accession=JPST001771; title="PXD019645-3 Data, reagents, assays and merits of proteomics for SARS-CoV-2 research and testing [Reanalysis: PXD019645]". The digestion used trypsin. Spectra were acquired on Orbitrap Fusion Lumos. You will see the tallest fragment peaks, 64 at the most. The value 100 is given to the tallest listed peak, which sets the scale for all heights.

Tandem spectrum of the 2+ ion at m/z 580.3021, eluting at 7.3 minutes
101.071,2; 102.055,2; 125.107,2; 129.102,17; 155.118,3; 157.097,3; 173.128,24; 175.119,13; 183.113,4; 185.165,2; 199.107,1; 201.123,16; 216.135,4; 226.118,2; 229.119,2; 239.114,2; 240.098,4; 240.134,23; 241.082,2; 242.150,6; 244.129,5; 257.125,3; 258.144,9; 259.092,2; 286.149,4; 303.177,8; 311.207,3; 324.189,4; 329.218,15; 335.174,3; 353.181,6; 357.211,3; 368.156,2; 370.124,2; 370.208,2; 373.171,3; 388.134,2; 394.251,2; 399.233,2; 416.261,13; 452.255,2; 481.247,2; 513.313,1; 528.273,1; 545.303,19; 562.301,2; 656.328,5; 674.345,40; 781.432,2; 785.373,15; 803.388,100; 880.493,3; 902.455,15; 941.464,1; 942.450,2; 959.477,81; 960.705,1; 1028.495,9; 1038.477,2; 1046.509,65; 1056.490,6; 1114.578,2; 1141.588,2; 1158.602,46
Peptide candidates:
1. LSGVEEELQR (near certain)
Chemical formula: C48H82N14O19
Theoretical neutral mass: 1158.5881 Da
Backbone bonds with an ion: 9 of 9
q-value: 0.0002
Observed mass: 1158.590 Da
Marked peaks:
101.071,2 "Q immonium"; 102.055,2 "E immonium"; 125.107,2 "?"; 129.102,17 "internal GV-CO"; 155.118,3 "?"; 157.097,3 "internal GV"; 173.128,24 "a(2)+"; 175.119,13 "y(1)+"; 183.113,4 "b(2)-H2O+"; 185.165,2 "?"; 199.107,1 "?"; 201.123,16 "b(2)+"; 216.135,4 "?"; 226.118,2 "internal SGV-H2O"; 229.119,2 "internal VE"; 239.114,2 "?"; 240.098,4 "?"; 240.134,23 "b(3)-H2O+"; 241.082,2 "internal EE-H2O"; 242.150,6 "internal LQ"; 244.129,5 "internal SGV"; 257.125,3 "?"; 258.144,9 "b(3)+"; 259.092,2 "internal EE"; 286.149,4 "y(2)-NH3+"; 303.177,8 "y(2)+"; 311.207,3 "?"; 324.189,4 "?"; 329.218,15 "a(4)+"; 335.174,3 "?"; 353.181,6 "?"; 357.211,3 "b(4)+"; 368.156,2 "?"; 370.124,2 "internal EEE-H2O"; 370.208,2 "?"; 373.171,3 "internal SGVE"; 388.134,2 "internal EEE"; 394.251,2 "?"; 399.233,2 "y(3)-NH3+"; 416.261,13 "y(3)+"; 452.255,2 "?"; 481.247,2 "?"; 513.313,1 "?"; 528.273,1 "y(4)-NH3+"; 545.303,19 "y(4)+"; 562.301,2 "?"; 656.328,5 "y(5)-H2O+"; 674.345,40 "y(5)+"; 781.432,2 "?"; 785.373,15 "y(6)-H2O+"; 803.388,100 "y(6)+"; 880.493,3 "?"; 902.455,15 "y(7)+"; 941.464,1 "y(8)-H2O+"; 942.450,2 "y(8)-NH3+"; 959.477,81 "y(8)+"; 960.705,1 "?"; 1028.495,9 "y(9)-H2O+"; 1038.477,2 "?"; 1046.509,65 "y(9)+"; 1056.490,6 "?"; 1114.578,2 "?"; 1141.588,2 "?"; 1158.602,46 "?"